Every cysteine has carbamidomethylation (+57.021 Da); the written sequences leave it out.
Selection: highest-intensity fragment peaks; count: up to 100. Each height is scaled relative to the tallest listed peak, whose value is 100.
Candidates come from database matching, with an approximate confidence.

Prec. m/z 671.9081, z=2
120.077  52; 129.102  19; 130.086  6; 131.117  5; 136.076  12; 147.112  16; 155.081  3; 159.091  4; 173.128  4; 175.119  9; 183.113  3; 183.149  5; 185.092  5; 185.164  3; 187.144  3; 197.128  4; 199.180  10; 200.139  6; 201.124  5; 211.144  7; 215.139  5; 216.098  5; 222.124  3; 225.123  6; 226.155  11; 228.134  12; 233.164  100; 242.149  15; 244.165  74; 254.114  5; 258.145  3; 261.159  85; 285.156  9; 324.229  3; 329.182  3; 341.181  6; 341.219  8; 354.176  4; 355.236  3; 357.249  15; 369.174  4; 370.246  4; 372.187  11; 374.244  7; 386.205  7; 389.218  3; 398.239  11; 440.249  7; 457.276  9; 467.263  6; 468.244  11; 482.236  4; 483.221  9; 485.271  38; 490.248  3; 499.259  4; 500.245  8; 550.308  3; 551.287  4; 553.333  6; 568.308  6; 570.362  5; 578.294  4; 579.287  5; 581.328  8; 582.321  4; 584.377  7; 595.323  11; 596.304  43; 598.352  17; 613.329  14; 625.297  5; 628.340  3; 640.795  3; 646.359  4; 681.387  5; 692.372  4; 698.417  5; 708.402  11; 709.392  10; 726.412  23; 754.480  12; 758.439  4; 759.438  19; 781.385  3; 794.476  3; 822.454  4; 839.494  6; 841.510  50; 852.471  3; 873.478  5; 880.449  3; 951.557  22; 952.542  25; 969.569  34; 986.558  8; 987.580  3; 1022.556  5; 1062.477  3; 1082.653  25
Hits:
* FLIQSGINIIPK | almost certain
Modified residues: none
Molecular formula: C64H107N15O16
Monoisotopic mass: 1341.8020 Da
Precursor error: -0.3 ppm
Bonds covered: 10 of 11
Fragment ions: 147.112 = y1+, 244.165 = y2+, 357.249 = y3+, 584.377 = y5+, 754.480 = y7+, 841.510 = y8+, 969.569 = y9+, 1082.653 = y10+, 261.159 = b2+, 374.244 = b3+, 646.359 = b6+, 759.438 = b7+, 873.478 = b8+, 986.558 = b9+, 129.102 = y1-H2O+, 130.086 = y1-NH3+, 226.155 = y2-H2O+, 951.557 = y9-H2O+, 952.542 = y9-NH3+, 485.271 = b4-NH3+, 628.340 = b6-H2O+, 233.164 = a2+, 183.149 = IP-CO internal, 200.139 = IN-CO internal, 211.144 = IP internal, 216.098 = QS internal, 228.134 = IN internal, 242.149 = IQ internal, 258.145 = SGI internal, 285.156 = GIN internal, 324.229 = IIP internal, 329.182 = IQS internal, 341.219 = INI internal, 355.236 = LIQ internal, 372.187 = SGIN internal, 386.205 = IQSG internal, 398.239 = GINI internal

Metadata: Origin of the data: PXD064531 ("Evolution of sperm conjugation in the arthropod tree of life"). Experimental condition: organism: Cuerna striata; material: spermatostyles (pooled from several males); extract: SDS-PAGE gel slice, in-gel tryptic digest; fraction: gel slice 2. The proteins had been digested by trypsin. The experiment used Orbitrap Fusion Lumos as its mass spectrometer.